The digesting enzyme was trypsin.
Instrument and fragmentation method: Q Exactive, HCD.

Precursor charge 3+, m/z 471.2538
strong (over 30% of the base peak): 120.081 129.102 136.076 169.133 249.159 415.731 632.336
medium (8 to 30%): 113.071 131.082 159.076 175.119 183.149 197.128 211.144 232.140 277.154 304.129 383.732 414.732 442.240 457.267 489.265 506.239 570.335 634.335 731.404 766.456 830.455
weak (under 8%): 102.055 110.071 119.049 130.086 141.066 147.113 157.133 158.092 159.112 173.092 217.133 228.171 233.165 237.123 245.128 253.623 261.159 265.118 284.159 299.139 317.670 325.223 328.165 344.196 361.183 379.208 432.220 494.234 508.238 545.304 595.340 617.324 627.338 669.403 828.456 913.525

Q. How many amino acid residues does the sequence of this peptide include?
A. Length: 12 residues.

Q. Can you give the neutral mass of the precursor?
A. In daltons, 1410.740, from (m/z − 1.00728) × 3.

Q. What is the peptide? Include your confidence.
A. GTYIFPVKPSM[Oxidation]R
Certainty: high

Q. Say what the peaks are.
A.
mz,ion
175.119,y1
506.239,y4
253.623,y4^2
634.335,y5
317.670,y5^2
830.455,y7
415.731,y7^2
489.265,y8^2
627.338,y10^2
159.076,b2
158.092,y1-17
442.240,y4-64
570.335,y5-64
669.403,y6-64
766.456,y7-64
383.732,y7-64^2
913.525,y8-64
457.267,y8-64^2
595.340,y10-64^2
141.066,b2-18
304.129,b3-18
131.082,a2
325.223,internal PVK
344.196,internal FPV
120.081,imm F
136.076,imm Y

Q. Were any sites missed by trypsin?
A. Zero missed sites.